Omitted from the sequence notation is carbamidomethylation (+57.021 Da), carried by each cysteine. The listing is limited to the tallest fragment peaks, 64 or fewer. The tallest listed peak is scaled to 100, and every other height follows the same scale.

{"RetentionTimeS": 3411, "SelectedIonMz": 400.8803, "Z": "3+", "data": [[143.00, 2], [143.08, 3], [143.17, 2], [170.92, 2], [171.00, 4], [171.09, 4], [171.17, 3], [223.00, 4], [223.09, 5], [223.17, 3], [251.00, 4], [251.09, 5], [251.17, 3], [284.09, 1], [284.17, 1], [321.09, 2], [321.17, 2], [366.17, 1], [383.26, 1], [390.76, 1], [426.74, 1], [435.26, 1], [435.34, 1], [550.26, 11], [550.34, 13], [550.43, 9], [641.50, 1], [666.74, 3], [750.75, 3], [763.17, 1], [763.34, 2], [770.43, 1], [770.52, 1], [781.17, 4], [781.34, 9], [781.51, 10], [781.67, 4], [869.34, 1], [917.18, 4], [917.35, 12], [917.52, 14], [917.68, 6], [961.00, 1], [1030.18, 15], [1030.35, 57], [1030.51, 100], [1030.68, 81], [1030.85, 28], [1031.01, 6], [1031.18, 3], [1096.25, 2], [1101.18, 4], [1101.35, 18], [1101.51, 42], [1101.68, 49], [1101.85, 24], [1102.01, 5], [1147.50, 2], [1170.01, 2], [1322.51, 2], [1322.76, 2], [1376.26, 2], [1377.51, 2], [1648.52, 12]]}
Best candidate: VAIFEEDIHK
Confidence: 90%
PTMs: none; Chemical formula: C55H85N13O17; Monoisotopic mass: 1199.6186 Da; Error: +0.4 ppm; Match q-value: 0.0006; Protein match: Metallo-beta-lactamase superfamily protein (TS59_0332, A0AAE2EJF7); Location: 225-234; Neutral mass: 1199.619 Da; Termini: one end was not made by the enzyme; Order taken from the database: I3-F4, E6-K10
Peaks accounted for: 171.09 is b2, 321.17 is y5²⁺, 770.43 is y6, 917.35 is y7 or b8, 1030.51 is y8, 1101.68 is y9

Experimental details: Species listed for the study: Mycoplasmoides genitalium G37 and Mycoplasma mycoides subsp. capri str. GM12. Cleavage enzyme: trypsin. Data were collected on LTQ Orbitrap Velos Pro. Low-resolution MS/MS; allow 0.5 m/z on fragment masses.